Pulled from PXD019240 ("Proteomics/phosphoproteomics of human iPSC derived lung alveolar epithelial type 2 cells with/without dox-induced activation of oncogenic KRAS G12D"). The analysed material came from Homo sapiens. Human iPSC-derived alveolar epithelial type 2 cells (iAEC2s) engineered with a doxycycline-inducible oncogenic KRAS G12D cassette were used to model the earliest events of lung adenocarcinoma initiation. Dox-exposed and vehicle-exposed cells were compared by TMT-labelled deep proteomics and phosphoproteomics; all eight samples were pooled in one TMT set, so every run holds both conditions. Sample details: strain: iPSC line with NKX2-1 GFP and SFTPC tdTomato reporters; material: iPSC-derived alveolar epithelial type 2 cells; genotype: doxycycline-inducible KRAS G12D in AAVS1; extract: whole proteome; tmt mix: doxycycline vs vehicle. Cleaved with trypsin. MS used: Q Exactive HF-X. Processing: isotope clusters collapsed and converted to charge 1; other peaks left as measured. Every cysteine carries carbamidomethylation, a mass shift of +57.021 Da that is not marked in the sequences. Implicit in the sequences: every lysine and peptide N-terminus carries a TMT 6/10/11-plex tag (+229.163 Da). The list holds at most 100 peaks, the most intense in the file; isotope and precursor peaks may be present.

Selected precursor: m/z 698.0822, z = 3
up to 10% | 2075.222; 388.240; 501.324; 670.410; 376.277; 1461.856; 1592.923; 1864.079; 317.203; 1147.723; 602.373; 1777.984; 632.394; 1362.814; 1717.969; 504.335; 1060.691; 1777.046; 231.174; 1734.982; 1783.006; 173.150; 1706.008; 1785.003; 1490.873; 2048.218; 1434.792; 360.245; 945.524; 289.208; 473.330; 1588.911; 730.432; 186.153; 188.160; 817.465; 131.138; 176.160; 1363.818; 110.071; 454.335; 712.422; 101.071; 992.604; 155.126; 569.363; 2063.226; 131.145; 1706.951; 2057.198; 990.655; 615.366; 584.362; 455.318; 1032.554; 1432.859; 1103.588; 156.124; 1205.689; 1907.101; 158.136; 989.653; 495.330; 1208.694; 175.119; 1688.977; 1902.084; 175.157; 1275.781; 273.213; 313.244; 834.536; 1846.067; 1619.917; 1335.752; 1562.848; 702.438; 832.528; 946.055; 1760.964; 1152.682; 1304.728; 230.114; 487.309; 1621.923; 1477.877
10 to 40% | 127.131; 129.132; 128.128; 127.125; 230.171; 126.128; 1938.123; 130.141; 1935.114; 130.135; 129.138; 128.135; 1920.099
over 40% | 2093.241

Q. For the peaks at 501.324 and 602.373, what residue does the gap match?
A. Peak-to-peak difference 101.049; matches threonine (T), residue mass 101.048.

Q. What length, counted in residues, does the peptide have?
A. 13 amino acid residues.

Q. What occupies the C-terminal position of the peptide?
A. K = lysine.

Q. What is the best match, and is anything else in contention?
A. SALTQSQSAKQQK
Probability: 0.99
Alternative assignments: none in contention

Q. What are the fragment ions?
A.
127.13  reporter ion
129.13  reporter ion
128.13  reporter ion
127.13  reporter ion
230.17  whole tag
126.13  reporter ion
130.14  reporter ion
130.14  reporter ion
129.14  reporter ion
128.14  reporter ion
388.24  b2
501.32  b3
376.28  y1
317.20  b1
1147.72  y6
602.37  b4
632.39  y3
1362.81  y8
504.34  y2
1060.69  y5
231.17  whole tag isotope
1490.87  y9
360.25  a2
945.52  b7
289.21  a1
473.33  a3
1588.91  b11
730.43  b5
817.47  b6
131.14  reporter ion
1363.82  y8 isotope
712.42  b5-H2O
101.07  Imm-Q
131.15  reporter ion
990.66  y4 isotope
615.37  y3-NH3
584.36  b4-H2O
1032.55  b8
1103.59  b9
989.65  y4
495.33  y4++
1275.78  y7
702.44  a5
487.31  y2-NH3

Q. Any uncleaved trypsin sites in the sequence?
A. n = 1; after K10.

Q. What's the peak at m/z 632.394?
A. The ion observed at m/z 632.394 is y3. It represents the last 3 residues (QQK), charge 1+.

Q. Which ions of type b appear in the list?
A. b1, b2, b3, b4, b5, b6, b7, b8, b9 and b11.

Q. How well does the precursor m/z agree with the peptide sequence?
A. The m/z calculates to 698.0825, so the error is -0.4 ppm.